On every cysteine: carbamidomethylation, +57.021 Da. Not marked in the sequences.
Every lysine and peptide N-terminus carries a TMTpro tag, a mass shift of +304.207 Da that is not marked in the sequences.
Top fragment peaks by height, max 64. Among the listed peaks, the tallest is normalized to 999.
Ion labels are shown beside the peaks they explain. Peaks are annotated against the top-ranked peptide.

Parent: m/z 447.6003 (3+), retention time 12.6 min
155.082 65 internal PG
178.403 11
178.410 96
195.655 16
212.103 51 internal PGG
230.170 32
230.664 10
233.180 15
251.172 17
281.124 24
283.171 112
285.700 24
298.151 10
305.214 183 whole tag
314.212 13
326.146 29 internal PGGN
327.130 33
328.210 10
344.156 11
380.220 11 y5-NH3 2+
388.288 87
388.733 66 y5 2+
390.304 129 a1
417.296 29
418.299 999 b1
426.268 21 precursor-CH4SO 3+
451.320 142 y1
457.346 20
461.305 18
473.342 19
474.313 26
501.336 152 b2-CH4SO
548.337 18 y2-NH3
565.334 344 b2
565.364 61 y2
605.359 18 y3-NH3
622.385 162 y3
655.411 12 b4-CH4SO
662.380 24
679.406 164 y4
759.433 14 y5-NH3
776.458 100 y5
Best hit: LM(ox)PGGNK
Chance of being right: 0.99
Mods: oxidation on M2
Chemical formula: C46[13C]14H103N11[15N]4O16S
Calculated mass: 1339.7779 Da
Error: +0.9 ppm
Matched intensity: 81%
Bonds covered: 6 of 6
Protein: 6-phosphogluconate dehydrogenase, decarboxylating (PGD, P52209)
Protein positions: 141-147
Species: Homo sapiens
Neutral mass: 1339.779 Da
Order taken from the database: none

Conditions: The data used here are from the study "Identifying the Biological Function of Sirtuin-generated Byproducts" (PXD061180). The origin of the sample is Homo sapiens. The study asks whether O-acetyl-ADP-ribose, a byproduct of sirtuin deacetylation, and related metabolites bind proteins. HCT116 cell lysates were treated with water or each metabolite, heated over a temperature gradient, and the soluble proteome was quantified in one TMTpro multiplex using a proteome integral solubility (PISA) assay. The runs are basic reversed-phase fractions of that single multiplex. Conditions of this sample: strain: HCT116; material: cell lysate; extract: soluble fraction after 48-58 °C heat gradient; multiplexed treatments: water control, O-acetyl-ADP-ribose, ADP-ribose, nicotinamide, NAD, AMP (1 mM each). enzyme=trypsin. MS2 spectra: HCD, acquired on Orbitrap Fusion Lumos.